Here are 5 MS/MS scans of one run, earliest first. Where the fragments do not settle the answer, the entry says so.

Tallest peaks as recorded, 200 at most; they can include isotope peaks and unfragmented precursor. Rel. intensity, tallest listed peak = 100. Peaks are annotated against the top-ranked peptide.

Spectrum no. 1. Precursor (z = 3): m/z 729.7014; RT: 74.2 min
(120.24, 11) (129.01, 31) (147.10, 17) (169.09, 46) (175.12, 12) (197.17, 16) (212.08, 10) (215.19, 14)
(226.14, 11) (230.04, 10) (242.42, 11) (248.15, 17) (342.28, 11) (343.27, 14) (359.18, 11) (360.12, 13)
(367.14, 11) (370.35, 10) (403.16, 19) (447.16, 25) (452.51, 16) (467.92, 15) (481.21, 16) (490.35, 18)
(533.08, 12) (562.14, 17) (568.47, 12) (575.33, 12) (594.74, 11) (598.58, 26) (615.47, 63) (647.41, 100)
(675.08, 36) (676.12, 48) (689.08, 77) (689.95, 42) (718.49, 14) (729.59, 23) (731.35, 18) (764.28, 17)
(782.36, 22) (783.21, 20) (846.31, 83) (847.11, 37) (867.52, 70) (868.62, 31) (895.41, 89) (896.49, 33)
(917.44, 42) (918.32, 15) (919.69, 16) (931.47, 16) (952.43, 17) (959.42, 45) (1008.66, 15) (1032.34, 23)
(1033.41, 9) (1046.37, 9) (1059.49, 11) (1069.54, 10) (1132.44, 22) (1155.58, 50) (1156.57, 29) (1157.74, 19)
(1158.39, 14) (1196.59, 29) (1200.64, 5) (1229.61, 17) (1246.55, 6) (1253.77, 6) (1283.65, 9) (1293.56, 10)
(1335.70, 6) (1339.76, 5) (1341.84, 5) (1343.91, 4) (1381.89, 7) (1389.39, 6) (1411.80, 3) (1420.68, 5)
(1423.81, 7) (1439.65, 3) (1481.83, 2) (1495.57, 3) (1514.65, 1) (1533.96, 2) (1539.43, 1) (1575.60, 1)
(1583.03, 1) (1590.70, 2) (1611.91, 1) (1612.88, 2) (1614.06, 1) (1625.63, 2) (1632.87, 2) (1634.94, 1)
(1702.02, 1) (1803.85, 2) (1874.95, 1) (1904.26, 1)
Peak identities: 175.12: y1, 360.12: y4, 447.16: y5, 562.14: y6, 676.12: y7, 846.31: y9, 959.42: y10, 1155.58: y12, 1283.65: y14, 1612.88: y17, 403.16: b7++, 481.21: b9++, 1032.34: b10, 847.11: y9 isotope, 1033.41: b10 isotope, 1156.57: y12 isotope, 1614.06: y17 isotope
Peptide call: IM[Oxidation]DQAVMVGAPVIGLNDSGGAR
Confidence in the match: fair
Alternatives: IMDQAVM[Oxidation]VGAPVIGLNDSGGAR, speculative
Localization is not certain.

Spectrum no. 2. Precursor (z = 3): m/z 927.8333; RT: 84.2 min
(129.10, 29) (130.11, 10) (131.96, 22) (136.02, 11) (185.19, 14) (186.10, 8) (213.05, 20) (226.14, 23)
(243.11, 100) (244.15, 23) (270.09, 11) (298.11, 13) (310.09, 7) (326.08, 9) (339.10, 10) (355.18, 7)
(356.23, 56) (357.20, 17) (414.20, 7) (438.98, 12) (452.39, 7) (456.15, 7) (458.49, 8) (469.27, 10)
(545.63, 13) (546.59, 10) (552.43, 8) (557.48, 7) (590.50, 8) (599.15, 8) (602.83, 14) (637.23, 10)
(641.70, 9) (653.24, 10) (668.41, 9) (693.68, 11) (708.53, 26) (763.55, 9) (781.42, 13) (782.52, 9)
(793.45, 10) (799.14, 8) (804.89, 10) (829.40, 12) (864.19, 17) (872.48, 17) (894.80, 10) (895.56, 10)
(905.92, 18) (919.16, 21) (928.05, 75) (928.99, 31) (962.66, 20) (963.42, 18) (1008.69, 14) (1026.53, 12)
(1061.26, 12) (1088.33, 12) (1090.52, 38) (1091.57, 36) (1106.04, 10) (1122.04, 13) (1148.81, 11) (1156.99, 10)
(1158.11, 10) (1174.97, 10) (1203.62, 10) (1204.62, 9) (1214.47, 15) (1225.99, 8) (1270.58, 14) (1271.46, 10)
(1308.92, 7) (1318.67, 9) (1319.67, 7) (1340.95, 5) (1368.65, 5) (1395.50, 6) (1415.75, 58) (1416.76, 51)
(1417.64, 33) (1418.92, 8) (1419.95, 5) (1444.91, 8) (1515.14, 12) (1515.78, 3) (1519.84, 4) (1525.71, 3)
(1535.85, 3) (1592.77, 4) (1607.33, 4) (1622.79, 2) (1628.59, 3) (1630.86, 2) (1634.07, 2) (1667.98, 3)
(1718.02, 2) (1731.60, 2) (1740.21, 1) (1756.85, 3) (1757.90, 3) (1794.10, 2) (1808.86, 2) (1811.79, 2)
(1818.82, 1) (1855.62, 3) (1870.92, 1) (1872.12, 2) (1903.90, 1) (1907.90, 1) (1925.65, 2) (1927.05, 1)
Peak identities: 310.09: y2, 552.43: y4, 793.45: y6, 1090.52: y9, 1203.62: y10, 1318.67: y11, 1415.75: y12, 708.53: y12++, 1756.85: y15, 653.24: y17+++, 1122.04: y20++, 1156.99: y21++, 1270.58: y23++, 243.11: b2, 356.23: b3, 469.27: b4, 129.10: y1-H2O, 226.14: b2-NH3, 339.10: b3-NH3, 452.39: b4-NH3, 637.23: b6-NH3, 136.02: imm(Y), 357.20: b3 isotope, 1319.67: y11 isotope, 1416.76: y12 isotope, 1757.90: y15 isotope
Peptide call: NQIIANNGSIQNVPDIPAELKELYK
Confidence in the match: firm
Molecular formula: C123H201N33O40 | Explained intensity: 39% | Bonds covered: 13 of 24

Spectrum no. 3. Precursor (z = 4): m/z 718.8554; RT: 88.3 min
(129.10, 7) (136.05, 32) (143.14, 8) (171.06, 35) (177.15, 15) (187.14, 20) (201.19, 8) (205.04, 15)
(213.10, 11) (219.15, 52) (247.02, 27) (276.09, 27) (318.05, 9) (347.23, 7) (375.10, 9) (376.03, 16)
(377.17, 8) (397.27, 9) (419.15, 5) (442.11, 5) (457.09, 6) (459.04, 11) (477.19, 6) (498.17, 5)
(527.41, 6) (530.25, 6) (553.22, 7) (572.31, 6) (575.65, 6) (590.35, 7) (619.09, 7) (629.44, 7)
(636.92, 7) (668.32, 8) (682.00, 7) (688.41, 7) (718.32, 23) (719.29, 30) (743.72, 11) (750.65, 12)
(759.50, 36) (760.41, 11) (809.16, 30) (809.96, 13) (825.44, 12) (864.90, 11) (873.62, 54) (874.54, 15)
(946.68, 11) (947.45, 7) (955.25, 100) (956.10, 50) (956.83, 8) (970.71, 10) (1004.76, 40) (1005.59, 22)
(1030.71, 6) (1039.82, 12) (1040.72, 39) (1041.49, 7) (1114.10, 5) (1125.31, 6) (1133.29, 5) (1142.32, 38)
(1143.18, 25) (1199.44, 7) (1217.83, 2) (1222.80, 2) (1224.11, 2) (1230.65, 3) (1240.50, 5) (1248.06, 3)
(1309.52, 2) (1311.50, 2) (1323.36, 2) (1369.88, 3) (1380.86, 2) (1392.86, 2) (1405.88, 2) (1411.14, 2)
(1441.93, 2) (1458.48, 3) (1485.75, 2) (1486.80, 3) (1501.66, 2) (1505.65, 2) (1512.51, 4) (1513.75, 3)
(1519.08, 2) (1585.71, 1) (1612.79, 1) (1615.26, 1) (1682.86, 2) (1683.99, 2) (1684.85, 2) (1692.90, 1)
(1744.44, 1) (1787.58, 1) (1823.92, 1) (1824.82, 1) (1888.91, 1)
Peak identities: 397.27: y3, 553.22: y5, 825.44: y8, 759.50: y13++, 809.16: y14++, 873.62: y15++, 955.25: y16++, 1004.76: y17++, 1039.82: y18++, 1142.32: y20++, 247.02: b2, 376.03: b3, 477.19: b4, 590.35: b5, 129.10: y1-H2O, 1133.29: y20-H2O++, 459.04: b4-H2O, 572.31: b5-H2O, 219.15: a2, 864.90: y15-NH3++ or y15-H2O++, 136.05: imm(Y)
Peptide call: DMETIGFAVYEVPREFYGQSGVHLK
Confidence in the match: firm
Molecular formula: C131H194N32O39S | Explained intensity: 45% | Bonds covered: 13 of 24

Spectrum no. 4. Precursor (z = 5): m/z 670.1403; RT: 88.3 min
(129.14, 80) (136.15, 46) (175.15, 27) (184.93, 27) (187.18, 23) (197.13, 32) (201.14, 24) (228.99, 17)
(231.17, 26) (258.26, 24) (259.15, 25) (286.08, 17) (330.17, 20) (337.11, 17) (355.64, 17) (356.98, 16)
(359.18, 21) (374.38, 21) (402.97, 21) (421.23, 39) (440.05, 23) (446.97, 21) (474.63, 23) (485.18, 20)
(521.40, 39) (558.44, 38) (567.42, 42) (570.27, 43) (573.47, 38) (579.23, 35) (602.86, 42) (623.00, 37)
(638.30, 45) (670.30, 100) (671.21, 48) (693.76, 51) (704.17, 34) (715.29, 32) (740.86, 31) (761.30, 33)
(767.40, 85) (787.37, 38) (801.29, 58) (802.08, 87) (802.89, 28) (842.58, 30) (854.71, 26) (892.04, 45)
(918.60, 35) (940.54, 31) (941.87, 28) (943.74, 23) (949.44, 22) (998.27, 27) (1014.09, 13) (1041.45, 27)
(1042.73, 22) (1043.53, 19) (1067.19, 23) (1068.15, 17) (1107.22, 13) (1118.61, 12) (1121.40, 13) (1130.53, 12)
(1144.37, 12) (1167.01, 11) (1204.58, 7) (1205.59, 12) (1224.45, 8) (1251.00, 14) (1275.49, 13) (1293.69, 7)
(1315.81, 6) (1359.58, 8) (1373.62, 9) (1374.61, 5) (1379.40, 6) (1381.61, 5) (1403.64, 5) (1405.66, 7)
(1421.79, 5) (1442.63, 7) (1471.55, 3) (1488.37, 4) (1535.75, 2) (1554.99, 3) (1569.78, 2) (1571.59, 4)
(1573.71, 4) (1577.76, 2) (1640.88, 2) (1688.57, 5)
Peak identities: 175.15: y1, 573.47: y4, 355.64: y5++, 940.54: y7, 1041.45: y8, 521.40: y8++, 1204.58: y9, 602.86: y9++, 1275.49: y10, 638.30: y10++, 767.40: y12++, 570.27: b5, 286.08: b5++, 623.00: b11++, 1373.62: b12, 801.29: b14++, 715.29: b19+++, 1471.55: b25-H2O++, 1577.76: b27-H2O++, 136.15: imm(Y), 1374.61: b12 isotope
Peptide call: VRNAEIGNKDFELDVLEEAYTTEHWLVR
Confidence in the match: firm
Molecular formula: C149H228N40O48 | Explained intensity: 28% | Bonds covered: 12 of 27

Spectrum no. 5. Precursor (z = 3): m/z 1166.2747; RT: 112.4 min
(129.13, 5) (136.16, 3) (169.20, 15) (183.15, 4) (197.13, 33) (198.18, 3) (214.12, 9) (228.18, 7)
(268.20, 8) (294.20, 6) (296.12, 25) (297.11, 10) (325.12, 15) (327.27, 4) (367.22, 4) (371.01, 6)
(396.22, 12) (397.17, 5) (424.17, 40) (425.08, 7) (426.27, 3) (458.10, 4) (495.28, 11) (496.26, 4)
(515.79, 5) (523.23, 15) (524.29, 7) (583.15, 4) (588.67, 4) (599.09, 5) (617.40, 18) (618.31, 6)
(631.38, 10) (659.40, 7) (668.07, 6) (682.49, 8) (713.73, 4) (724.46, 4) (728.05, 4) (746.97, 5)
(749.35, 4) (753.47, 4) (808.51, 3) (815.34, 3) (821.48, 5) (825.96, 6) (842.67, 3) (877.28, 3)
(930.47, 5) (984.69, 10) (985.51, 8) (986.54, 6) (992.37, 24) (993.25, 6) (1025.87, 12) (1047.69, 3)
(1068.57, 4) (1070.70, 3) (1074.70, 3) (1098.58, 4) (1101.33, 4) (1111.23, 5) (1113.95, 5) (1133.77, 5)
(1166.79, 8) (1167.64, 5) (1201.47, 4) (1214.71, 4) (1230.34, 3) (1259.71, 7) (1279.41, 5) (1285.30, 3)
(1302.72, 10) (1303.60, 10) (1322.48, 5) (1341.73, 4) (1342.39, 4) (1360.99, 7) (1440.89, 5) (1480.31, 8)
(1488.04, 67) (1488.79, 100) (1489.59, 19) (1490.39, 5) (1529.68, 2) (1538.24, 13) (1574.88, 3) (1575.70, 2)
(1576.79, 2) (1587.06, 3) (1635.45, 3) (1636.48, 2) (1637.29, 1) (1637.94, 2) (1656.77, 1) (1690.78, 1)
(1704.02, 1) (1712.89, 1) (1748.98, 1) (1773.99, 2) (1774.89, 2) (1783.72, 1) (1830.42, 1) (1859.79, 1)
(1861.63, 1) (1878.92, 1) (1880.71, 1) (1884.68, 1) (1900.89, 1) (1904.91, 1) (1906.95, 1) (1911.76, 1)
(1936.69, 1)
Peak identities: 294.20: y2, 617.40: y5, 821.48: y7, 984.69: y8, 1574.88: y13, 1302.72: y23++, 1488.04: y27++, 992.37: y27+++, 1635.45: y30++, 228.18: b3, 325.12: b4, 424.17: b5, 523.23: b6, 1440.89: b28++, 1488.79: b29++, 659.40: b8-H2O, 1480.31: b29-H2O++, 396.22: a5, 495.28: a6, 136.16: imm(Y), 425.08: b5 isotope, 524.29: b6 isotope, 618.31: y5 isotope, 1575.70: y13 isotope
Peptide call: AGVPVVPGTDSPISCLTEAKEFSNIYGFPIIFK
Confidence in the match: good
Molecular formula: C163H250N36O47S | Explained intensity: 47% | Bonds covered: 11 of 32

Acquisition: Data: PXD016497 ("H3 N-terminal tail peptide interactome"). Sample origin: Xenopus laevis. Sample details: material: egg extract; extract: biotinylated H3.3 N-terminal tail peptide pull-down, streptavidin beads. For digestion, trypsin was used. Spectra from Orbitrap Fusion, fragmentation method HCD. Fragments were measured at unit resolution, so match them within 0.5 m/z.